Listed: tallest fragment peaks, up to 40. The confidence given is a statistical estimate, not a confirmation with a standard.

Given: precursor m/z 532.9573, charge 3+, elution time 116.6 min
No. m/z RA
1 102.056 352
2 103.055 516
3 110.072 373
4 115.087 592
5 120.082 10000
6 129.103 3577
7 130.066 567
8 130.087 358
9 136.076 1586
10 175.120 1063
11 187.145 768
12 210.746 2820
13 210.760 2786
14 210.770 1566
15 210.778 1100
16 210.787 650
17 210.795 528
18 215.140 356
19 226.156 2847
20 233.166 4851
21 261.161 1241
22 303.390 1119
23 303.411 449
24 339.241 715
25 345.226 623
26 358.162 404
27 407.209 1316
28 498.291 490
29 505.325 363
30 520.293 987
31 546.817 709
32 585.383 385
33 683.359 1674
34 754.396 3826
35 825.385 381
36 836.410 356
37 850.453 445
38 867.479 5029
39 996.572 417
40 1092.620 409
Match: FLEDPKLAYLMTR, probability 99%
Residues whose order the peaks leave open: F1-L2, E3-D4, M11-T12
Fragment assignments: 102.056 E immonium | 120.082 F immonium | 136.076 Y immonium | 175.120 y1 | 226.156 internal PK | 233.166 a2 | 261.161 b2 | 339.241 internal PKL | 358.162 internal LED | 407.209 y3 | 498.291 y8++ | 520.293 y4 | 546.817 y9++ | 683.359 y5 | 754.396 y6 | 850.453 y7-NH3 | 867.479 y7 | 1092.620 y9

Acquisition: This one is from Drosophila melanogaster. Enzyme: trypsin. Precursors were fragmented using HCD.